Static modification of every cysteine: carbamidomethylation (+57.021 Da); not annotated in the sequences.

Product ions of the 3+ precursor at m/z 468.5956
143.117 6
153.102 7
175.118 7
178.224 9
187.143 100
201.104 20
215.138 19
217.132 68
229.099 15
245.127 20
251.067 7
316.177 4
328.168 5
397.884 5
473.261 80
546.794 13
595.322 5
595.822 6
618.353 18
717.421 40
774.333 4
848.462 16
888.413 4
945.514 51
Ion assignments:
| m/z | ion |
|---|---|
| 187.143 | a2 |
| 473.261 | y8^2 |
| 217.132 | PF-CO internal |
| 945.514 | y8 |
| 717.421 | y6 |
| 201.104 | PM-CO internal |
| 245.127 | PF internal |
| 215.138 | b2 |
| 618.353 | y5 |
| 848.462 | y7 |
| 229.099 | PM internal |
| 546.794 | y9^2 |
| 175.118 | y1 |
| 595.822 | y10^2 iso1 |
| 595.322 | y10^2 |
| 328.168 | PMV internal |
Best candidate: TLPFPMVSDLKR [almost certain]
Mods: none
Formula: C64H106N16O17S
Calculated monoisotopic mass: 1402.7643 Da
Explained intensity: 91%

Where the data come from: Taxon: Mycolicibacterium smegmatis. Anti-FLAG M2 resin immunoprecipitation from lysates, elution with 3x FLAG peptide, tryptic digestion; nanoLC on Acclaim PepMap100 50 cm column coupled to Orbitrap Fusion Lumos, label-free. Proteins were subjected to digestion with trypsin. Fragmentation: HCD; instrument: Orbitrap Fusion Lumos.